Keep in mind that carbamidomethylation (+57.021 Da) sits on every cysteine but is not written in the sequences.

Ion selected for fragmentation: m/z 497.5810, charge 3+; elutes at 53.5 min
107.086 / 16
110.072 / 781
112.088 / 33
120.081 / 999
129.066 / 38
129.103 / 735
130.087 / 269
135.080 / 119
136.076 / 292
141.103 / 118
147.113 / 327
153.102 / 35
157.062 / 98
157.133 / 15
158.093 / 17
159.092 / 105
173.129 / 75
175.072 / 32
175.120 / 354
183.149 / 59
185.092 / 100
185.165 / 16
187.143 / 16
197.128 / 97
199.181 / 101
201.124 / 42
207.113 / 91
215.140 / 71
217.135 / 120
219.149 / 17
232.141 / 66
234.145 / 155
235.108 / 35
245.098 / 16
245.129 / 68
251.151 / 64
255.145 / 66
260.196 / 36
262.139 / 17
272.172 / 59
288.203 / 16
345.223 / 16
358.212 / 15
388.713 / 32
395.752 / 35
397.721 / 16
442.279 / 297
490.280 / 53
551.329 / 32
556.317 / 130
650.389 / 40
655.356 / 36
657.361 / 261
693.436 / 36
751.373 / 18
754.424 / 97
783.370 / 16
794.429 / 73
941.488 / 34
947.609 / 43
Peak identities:
y1 +R 175.12
y2 +G 232.14
y3 +L 345.22
y4 +P 442.28
y5 +N 556.32
y6 +T 657.36
y7 +H 794.43
y7^2 397.72
y8 +F 941.49
y1-NH3 158.09
y7-H2O^2 388.71
a2 141.10
int. SF-CO 207.11
int. SF 235.11
int. PM(ox) 245.10
imm. H 110.07
imm. R-NH3 112.09
imm. F 120.08
Match: APM(ox)SFFHTNPLGR
Estimated confidence: fairly high
Chemical formula: C67H99N19O18S
Calculated mass: 1489.7136 Da
Mass error: +5.1 ppm
Share of listed intensity explained: 48%
Backbone bonds with an ion: 8 of 12
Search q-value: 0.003
Observed mass: 1489.721 Da

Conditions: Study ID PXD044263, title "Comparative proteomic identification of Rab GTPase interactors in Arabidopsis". The analysed material came from Arabidopsis thaliana. Digestion of the proteins employed trypsin. Measured on Q Exactive.